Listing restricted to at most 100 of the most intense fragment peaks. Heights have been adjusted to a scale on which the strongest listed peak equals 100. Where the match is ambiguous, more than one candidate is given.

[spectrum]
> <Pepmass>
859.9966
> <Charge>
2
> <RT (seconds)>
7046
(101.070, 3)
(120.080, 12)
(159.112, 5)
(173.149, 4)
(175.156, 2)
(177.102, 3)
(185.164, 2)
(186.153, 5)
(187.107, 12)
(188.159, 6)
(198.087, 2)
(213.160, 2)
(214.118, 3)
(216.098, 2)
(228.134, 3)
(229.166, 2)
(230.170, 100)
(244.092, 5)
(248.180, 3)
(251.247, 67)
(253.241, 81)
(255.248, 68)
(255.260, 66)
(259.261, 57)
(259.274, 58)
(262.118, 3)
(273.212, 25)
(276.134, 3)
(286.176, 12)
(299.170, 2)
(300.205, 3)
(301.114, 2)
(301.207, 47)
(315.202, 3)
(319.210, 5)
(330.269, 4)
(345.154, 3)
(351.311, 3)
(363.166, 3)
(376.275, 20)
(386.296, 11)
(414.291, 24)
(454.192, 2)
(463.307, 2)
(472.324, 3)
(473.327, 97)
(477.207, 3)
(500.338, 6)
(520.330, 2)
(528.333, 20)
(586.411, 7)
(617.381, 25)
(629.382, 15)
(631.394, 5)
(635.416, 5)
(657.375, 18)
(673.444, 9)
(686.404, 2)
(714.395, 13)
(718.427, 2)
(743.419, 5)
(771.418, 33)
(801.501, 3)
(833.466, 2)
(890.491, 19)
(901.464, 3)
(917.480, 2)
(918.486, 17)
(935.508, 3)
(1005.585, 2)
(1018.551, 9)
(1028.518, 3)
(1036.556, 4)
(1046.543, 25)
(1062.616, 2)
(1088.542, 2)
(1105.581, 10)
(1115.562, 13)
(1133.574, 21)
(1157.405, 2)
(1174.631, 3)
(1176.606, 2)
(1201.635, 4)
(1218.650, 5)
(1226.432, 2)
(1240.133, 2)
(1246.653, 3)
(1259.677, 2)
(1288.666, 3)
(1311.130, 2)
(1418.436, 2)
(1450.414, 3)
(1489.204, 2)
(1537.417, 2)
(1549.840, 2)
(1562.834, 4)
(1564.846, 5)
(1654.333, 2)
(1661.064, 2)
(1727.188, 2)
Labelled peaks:
m/z 376.275: y1 +K(+229.16)
m/z 473.327: y2 +P
m/z 586.411: y3 +L
m/z 673.444: y4 +S
m/z 801.501: y5 +Q
m/z 1005.585: y7 +GF
m/z 1062.616: y8 +G
m/z 301.207: b1 +(+229.16)-A
m/z 414.291: b2 +L
m/z 528.333: b3 +N
m/z 657.375: b4 +E
m/z 714.395: b5 +G
m/z 771.418: b6 +G
m/z 918.486: b7 +F
m/z 1046.543: b8 +Q
m/z 1133.574: b9 +S
m/z 1246.653: b10 +L
m/z 1174.631: y9-NH3
m/z 1288.666: y10-NH3
m/z 901.464: b7-NH3
m/z 1115.562: b9-H2O
m/z 273.212: a1
m/z 386.296: a2
m/z 500.338: a3
m/z 629.382: a4
m/z 686.404: a5
m/z 743.419: a6
m/z 890.491: a7
m/z 1018.551: a8
m/z 1105.581: a9
m/z 244.092: int EGG
m/z 262.118: int GGF
m/z 301.114: int NEG
m/z 345.154: int FQS-H2O
m/z 363.166: int FQS
m/z 101.070: Q immonium
m/z 120.080: F immonium
m/z 230.170: cleaved tag
Ranked matches:
#1 (+229.16)-ALNEGGFQSLPK(+229.16) 0.99
Modifications: a TMT 6/10/11-plex tag on the N-terminus and a TMT 6/10/11-plex tag on K12
Theoretical neutral mass: 1717.9769 Da
Precursor mass error: +1.0 ppm
Share of listed intensity explained: 51%
Cleavages seen: 11 of 11
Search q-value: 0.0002
Source protein: Electron transfer flavoprotein-ubiquinone oxidoreductase (MGAL_10B066742, A0A8B6ECM9)
Location: 351-362
Organism: Mytilus galloprovincialis
Stretches of unproven order: none

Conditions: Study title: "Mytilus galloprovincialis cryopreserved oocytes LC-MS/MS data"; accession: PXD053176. The material is from Mytilus galloprovincialis. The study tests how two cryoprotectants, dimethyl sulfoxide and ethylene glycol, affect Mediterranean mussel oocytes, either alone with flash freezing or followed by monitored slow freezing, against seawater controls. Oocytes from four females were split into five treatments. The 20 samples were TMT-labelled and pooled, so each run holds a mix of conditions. Recorded for this sample: material: oocytes; multiplexed conditions: seawater control, DMSO 1.5 M, ethylene glycol 1.5 M, each cryoprotectant with flash freezing or monitored slow freezing; fraction: 5. Digestion enzyme: trypsin. Recorded on LTQ Orbitrap Elite.